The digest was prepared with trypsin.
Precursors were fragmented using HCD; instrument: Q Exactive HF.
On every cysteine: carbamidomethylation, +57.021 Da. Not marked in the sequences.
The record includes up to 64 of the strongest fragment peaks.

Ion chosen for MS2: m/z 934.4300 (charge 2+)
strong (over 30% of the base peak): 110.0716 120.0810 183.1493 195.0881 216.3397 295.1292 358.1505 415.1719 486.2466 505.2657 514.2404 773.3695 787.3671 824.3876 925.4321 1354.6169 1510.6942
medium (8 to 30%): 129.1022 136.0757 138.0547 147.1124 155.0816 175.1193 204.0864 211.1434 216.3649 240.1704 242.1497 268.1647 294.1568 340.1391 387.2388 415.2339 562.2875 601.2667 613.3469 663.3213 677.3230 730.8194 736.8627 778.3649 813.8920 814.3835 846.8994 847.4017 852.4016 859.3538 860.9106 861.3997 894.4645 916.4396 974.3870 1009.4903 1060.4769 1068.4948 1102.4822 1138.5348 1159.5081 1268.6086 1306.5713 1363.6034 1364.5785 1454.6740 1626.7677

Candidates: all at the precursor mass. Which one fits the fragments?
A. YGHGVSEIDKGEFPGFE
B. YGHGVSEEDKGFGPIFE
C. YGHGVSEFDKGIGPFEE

Answer: B (YGHGVSEEDKGFGPIFE). Matched b and y ions by option: 11 for A, 22 for B and 9 for C.

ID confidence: 0.99
Annotated peaks: 110.0716 -> imm(H) | 120.0810 -> imm(F) | 136.0757 -> imm(Y) | 155.0816 -> int. GP | 183.1493 -> int. PI-CO | 195.0881 -> int. GH | 211.1434 -> int. PI | 268.1647 -> int. GPI | 294.1568 -> int. HGV | 295.1292 -> y2+ | 340.1391 -> b3-H2O+ | 358.1505 -> b3+ | 415.1719 -> b4+ | 415.2339 -> int. FGPI | 486.2466 -> a5+ | 505.2657 -> y4+ | 514.2404 -> b5+ | 562.2875 -> y5+ | 601.2667 -> b6+ | 730.8194 -> b14++ | 778.3649 -> b15-H2O++ | 787.3671 -> b15++ | 824.3876 -> y15++ | 852.4016 -> b16-NH3++ | 859.3538 -> b8+ | 860.9106 -> b16++ | 894.4645 -> y8+ | 925.4321 -> prec-H2O++ | 974.3870 -> b9+ | 1009.4903 -> y9+ | 1102.4822 -> b10+ | 1138.5348 -> y10+ | 1159.5081 -> b11+ | 1306.5713 -> b12+ | 1354.6169 -> y12+ | 1363.6034 -> b13+ | 1510.6942 -> y14+